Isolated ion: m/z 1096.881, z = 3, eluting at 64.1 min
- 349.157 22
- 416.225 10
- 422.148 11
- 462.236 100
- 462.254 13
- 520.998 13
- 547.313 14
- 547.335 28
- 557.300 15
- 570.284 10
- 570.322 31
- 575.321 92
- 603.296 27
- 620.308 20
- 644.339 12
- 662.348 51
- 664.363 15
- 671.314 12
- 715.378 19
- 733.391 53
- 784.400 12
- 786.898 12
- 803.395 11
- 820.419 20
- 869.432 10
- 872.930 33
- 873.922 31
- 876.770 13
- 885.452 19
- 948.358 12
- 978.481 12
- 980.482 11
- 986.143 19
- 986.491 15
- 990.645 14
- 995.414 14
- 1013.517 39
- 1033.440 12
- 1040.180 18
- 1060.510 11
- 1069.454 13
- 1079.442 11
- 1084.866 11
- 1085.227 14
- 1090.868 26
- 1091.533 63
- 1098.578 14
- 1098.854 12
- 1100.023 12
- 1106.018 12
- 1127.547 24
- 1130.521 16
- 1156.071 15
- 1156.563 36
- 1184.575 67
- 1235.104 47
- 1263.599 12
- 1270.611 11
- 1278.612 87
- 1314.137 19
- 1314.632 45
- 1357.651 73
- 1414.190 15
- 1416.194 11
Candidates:
  LGYQISASTGGGGNPAIGDNMSTHTSHYILIR (0.90)
PTMs: none
Chemical formula: C141H222N42O47S
Monoisotopic mass: 3287.5993 Da
Bond coverage: 14 of 31
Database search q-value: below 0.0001
Neutral mass: 3287.621 Da
Order taken from the database: L1-G2, Y3-Q4, G12-N14, P15-I17, G18-D19, N20-M21, S22-T23, H24-R32
Identified fragments:
- 349.157 22 ?
- 416.225 10 ?
- 422.148 11 ?
- 462.236 100 b4
- 462.254 13 ?
- 520.998 13 ?
- 547.313 14 ?
- 547.335 28 ?
- 557.300 15 b5-18
- 570.284 10 ?
- 570.322 31 y9(2+)
- 575.321 92 b5
- 603.296 27 ?
- 620.308 20 ?
- 644.339 12 b6-18
- 662.348 51 b6
- 664.363 15 y11(2+)
- 671.314 12 ?
- 715.378 19 b7-18
- 733.391 53 b7
- 784.400 12 ?
- 786.898 12 y13(2+)
- 803.395 11 b8-17
- 820.419 20 b8
- 869.432 10 ?
- 872.930 33 y15(2+)
- 873.922 31 ?
- 876.770 13 ?
- 885.452 19 ?
- 948.358 12 ?
- 978.481 12 b10
- 980.482 11 ?
- 986.143 19 ?
- 986.491 15 ?
- 990.645 14 ?
- 995.414 14 ?
- 1013.517 39 y18(2+)
- 1033.440 12 ?
- 1040.180 18 y30(3+)
- 1060.510 11 ?
- 1069.454 13 ?
- 1079.442 11 ?
- 1084.866 11 ?
- 1085.227 14 ?
- 1090.868 26 precursor-18(3+)
- 1091.533 63 ?
- 1098.578 14 ?
- 1098.854 12 ?
- 1100.023 12 ?
- 1106.018 12 ?
- 1127.547 24 y21(2+)
- 1130.521 16 ?
- 1156.071 15 y22(2+)
- 1156.563 36 y22(2+) 13C
- 1184.575 67 y23(2+)
- 1235.104 47 y24(2+)
- 1263.599 12 b14
- 1270.611 11 ?
- 1278.612 87 y25(2+)
- 1314.137 19 y26(2+)
- 1314.632 45 y26(2+) 13C
- 1357.651 73 y27(2+)
- 1414.190 15 y28(2+)
- 1416.194 11 ?

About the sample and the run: Biological source: Adineta vaga. Sample conditions: material: whole animal soluble protein extract. Protease for the digest: trypsin. The mass spectrometer used for acquisition was timsTOF Pro.